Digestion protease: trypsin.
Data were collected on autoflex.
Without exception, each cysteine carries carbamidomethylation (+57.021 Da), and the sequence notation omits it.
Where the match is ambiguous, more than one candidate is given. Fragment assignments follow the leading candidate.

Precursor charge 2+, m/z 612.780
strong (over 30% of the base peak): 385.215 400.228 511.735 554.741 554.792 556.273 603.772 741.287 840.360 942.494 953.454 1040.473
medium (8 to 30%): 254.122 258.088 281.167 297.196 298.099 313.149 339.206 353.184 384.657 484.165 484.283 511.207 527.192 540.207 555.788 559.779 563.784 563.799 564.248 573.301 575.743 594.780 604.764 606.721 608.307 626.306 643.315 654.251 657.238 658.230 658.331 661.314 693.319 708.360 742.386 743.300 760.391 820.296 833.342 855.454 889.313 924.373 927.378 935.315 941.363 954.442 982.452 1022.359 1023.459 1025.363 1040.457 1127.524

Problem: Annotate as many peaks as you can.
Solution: y3+ +PQR (400.228); y5+ +SS(+79.97) (654.251); y6+ +S (741.287); y7+ +V (840.360); y8+ +L (953.454); y9+ +S (1040.473); y10+ +S (1127.524); y10++ (564.248); b4+ (385.215); b5+ +V (484.283); b7+ +SS (658.331); y6-H3PO4+ (643.315); y7-H3PO4+ (742.386); y8-H3PO4+ (855.454); y9-H3PO4+ (942.494); y9-NH3+ (1023.459); y9-H2O++ (511.735); precursor-H3PO4++ (563.799); precursor-H2O++ (603.772)

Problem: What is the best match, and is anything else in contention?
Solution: {"PSSLVSSS(+79.97)PQR": 0.95, "PSSLVSS(+79.97)SPQR": 0.05}
Positional isomers that this scan does not fully resolve.

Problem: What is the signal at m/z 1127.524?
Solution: Ion y10+ is the peak at m/z 1127.524: the last 10 residues (SSLVSSSPQR), charge 1+.

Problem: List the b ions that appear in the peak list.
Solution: b4, b5 and b7.

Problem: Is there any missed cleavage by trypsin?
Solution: Missed sites: 0.